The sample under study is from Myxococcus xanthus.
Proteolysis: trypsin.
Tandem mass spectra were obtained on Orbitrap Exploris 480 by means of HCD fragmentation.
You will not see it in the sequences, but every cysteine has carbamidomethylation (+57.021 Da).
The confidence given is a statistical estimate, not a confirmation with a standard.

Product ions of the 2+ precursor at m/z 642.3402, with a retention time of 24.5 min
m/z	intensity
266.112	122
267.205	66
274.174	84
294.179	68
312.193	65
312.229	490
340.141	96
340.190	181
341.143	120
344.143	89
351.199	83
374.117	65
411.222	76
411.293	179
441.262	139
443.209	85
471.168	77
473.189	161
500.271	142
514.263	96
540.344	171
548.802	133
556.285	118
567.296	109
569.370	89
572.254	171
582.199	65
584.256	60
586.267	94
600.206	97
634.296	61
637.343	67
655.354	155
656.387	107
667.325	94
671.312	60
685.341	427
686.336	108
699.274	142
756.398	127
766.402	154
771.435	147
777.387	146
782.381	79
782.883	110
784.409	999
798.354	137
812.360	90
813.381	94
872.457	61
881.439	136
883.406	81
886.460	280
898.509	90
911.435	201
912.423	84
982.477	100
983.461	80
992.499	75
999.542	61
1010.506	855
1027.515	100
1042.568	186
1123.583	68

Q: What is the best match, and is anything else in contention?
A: VLVVEDEPEIAA
ID confidence: 99%

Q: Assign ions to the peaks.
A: 274.174 (y(3)) | 312.229 (b(3)) | 340.190 (int PEI) | 344.143 (int VED) | 374.117 (int EDE) | 411.222 (int PEIA) | 411.293 (b(4)) | 473.189 (int VEDE) | 500.271 (y(5)) | 540.344 (b(5)) | 637.343 (b(6)-H2O) | 655.354 (b(6)) | 766.402 (b(7)-H2O) | 784.409 (b(7)) | 992.499 (b(9)-H2O) | 1010.506 (b(9)) | 1123.583 (b(10))